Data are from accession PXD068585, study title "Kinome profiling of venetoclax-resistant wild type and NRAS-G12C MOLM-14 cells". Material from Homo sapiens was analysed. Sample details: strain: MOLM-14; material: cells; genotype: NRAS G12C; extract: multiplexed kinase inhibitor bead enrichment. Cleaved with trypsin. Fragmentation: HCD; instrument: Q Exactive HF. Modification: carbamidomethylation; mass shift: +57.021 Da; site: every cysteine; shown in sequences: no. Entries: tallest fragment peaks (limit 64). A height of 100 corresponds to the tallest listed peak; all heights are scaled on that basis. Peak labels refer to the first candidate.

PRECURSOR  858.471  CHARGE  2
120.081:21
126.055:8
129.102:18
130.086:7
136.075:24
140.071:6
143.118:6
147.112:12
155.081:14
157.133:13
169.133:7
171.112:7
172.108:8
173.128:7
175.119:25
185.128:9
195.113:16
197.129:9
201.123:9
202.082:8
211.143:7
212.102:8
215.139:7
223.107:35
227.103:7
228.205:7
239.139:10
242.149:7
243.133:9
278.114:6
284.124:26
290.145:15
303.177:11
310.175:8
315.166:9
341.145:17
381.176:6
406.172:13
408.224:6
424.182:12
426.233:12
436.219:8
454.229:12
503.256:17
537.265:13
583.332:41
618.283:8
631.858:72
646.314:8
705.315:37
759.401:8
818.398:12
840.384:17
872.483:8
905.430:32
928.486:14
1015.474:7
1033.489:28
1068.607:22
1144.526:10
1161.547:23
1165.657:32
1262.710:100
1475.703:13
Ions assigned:
y1 +R	175.119
y2 +D	290.145
y5 +LQD	646.314
y6 +L	759.401
y7 +L	872.483
y9 +PV	1068.607
y10 +P	1165.657
y10(2+)	583.332
y11 +P	1262.710
y11(2+)	631.858
b2 +LG	171.112
b5 +PGE	454.229
b5-H2O	436.219
a2	143.118
a5	426.233
internal GPG	212.102
internal PGE	284.124
internal GPGE	341.145
internal PGEP	381.176
Leading candidate: LGPGEPPPVLLLQDDR, 99%
Elemental formula: C77H126N20O24 | Theoretical neutral mass: 1714.9254 Da | Share of listed intensity explained: 43% | Backbone bonds with an ion: 9 of 15 | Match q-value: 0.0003 | Source protein: Tyrosine-protein kinase Fes/Fps (FES, P07332) | Position in protein: 391-406 | Measured neutral mass: 1714.927 Da | Peptide ends: one end was not made by the enzyme | Order taken from the database: L1-G2, P3-E5, P8-V9, L12-D14